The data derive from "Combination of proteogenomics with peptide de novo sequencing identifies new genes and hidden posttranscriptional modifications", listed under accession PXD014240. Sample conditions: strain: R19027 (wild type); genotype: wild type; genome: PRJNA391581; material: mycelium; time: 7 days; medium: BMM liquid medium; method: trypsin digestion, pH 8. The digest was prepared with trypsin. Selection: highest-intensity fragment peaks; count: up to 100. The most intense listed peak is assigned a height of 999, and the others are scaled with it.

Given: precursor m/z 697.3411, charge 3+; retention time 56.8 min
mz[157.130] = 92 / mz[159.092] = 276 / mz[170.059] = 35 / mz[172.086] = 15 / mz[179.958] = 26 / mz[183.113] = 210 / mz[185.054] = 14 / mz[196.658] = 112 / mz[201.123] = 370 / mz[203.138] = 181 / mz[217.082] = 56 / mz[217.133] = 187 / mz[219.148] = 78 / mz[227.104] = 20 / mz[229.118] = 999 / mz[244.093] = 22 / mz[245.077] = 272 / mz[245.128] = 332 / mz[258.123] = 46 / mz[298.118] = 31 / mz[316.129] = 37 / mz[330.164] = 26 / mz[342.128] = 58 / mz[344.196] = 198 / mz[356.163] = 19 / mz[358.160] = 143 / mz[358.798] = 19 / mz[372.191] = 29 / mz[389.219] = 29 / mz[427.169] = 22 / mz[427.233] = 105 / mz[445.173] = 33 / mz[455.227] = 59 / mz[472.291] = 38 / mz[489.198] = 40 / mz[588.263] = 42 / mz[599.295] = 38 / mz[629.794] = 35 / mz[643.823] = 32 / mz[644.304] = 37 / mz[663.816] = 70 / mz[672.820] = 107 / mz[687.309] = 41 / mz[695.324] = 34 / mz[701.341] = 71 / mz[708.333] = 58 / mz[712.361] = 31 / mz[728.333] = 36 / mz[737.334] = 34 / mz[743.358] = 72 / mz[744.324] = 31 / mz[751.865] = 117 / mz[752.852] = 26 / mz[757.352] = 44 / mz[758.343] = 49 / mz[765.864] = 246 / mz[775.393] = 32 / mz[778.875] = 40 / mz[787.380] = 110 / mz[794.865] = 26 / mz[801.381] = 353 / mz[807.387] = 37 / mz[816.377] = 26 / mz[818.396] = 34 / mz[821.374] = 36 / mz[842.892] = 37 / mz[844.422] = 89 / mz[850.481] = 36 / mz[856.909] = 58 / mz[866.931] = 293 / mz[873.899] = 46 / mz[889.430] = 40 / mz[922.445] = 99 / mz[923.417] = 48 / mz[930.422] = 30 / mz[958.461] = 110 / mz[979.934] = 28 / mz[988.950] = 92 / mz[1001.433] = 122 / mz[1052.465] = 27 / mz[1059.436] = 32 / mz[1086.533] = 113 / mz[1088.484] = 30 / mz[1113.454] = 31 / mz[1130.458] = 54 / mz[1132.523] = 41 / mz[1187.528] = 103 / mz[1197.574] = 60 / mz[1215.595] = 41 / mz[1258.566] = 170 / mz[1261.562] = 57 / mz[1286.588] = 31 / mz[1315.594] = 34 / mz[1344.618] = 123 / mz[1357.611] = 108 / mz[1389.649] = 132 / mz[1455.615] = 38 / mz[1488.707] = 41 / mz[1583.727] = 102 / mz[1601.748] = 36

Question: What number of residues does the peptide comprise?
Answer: 17 amino acid residues.

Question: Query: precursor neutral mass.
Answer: M = (m/z − 1.00728) × 3 = 2089.001 Da.

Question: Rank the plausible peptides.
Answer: IDEPFVKENENKEEWAL
Confidence: firm

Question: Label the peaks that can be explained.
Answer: [(229.118, "b2+"), (201.123, "a2+"), (866.931, "y14++"), (159.092, "Imm-W"), (344.196, "int PFV"), (203.138, "y2+"), (358.160, "b3+"), (1389.649, "y11+"), (1001.433, "y8-NH3+"), (958.461, "b8+"), (922.445, "y15-H2O++"), (988.950, "y16++"), (701.341, "b6+"), (342.128, "int DEP"), (1261.562, "y10+"), (1132.523, "y9+"), (1488.707, "y12+"), (889.430, "y7+"), (472.291, "int PFVK"), (842.892, "b14-NH3++"), (818.396, "y13++"), (1315.594, "b11+"), (695.324, "y11++"), (775.393, "y6+"), (389.219, "y3+"), (979.934, "b16++"), (330.164, "a3+")]

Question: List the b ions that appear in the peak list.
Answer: b2, b3, b6, b8, b11 and b16.

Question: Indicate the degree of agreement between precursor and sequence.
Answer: Computed m/z 697.3407, giving +0.5 ppm error.

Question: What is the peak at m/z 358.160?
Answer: The peak at m/z 358.160 comes from b3+, that is, the first 3 residues (IDE), charge 1+.

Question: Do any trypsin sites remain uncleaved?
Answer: 2 found, after K7 and K12.